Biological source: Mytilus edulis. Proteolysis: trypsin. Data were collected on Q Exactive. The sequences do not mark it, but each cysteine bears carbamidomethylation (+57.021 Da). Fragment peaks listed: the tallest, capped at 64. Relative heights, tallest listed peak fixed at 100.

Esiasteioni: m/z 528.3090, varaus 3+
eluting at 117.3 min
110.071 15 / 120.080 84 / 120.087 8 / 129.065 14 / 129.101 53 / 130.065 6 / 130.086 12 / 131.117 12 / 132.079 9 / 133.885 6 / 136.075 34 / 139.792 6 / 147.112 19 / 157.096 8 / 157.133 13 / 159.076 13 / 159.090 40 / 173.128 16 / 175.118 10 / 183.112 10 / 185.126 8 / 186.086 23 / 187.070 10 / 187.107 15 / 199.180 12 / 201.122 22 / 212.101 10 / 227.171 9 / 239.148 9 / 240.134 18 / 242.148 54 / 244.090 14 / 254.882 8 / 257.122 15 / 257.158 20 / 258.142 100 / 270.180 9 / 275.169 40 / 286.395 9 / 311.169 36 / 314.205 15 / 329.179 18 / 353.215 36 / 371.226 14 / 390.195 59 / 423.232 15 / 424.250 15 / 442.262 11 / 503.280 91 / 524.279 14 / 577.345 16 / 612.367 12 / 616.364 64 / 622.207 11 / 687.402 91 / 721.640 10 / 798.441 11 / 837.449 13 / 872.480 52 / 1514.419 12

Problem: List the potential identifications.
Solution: LQSLLGVGQALIDQK (prob. 99%)

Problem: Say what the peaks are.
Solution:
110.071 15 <?> / 120.080 84 <?> / 120.087 8 <?> / 129.065 14 <?> / 129.101 53 <y1-H2O> / 130.065 6 <?> / 130.086 12 <y1-NH3> / 131.117 12 <?> / 132.079 9 <?> / 133.885 6 <?> / 136.075 34 <?> / 139.792 6 <?> / 147.112 19 <y1> / 157.096 8 <int. GV> / 157.133 13 <int. AL-CO> / 159.076 13 <?> / 159.090 40 <?> / 173.128 16 <int. SL-CO> / 175.118 10 <?> / 183.112 10 <int. SL-H2O> / 185.126 8 <int. AL> / 186.086 23 <int. GQ> / 187.070 10 <?> / 187.107 15 <?> / 199.180 12 <?> / 201.122 22 <int. SL> / 212.101 10 <?> / 227.171 9 <?> / 239.148 9 <?> / 240.134 18 <?> / 242.148 54 <b2> / 244.090 14 <int. DQ> / 254.882 8 <?> / 257.122 15 <int. GQA> / 257.158 20 <y2-H2O> / 258.142 100 <y2-NH3> / 270.180 9 <int. LGV> / 275.169 40 <y2> / 286.395 9 <?> / 311.169 36 <b3-H2O> / 314.205 15 <int. SLL> / 329.179 18 <b3> / 353.215 36 <?> / 371.226 14 <int. SLLG> / 390.195 59 <y3> / 423.232 15 <?> / 424.250 15 <b4-H2O> / 442.262 11 <b4> / 503.280 91 <y4> / 524.279 14 <?> / 577.345 16 <?> / 612.367 12 <b6> / 616.364 64 <y5> / 622.207 11 <?> / 687.402 91 <y6> / 721.640 10 <?> / 798.441 11 <y7-NH3> / 837.449 13 <?> / 872.480 52 <y8> / 1514.419 12 <?>

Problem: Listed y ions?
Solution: y1, y2, y3, y4, y5, y6 and y8.

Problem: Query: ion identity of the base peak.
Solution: m/z 258.142 is y2-NH3: the last 2 residues (QK), charge 1+ after loss of ammonia.

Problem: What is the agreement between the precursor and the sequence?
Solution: We calculate m/z 528.3103, so the error is -2.4 ppm.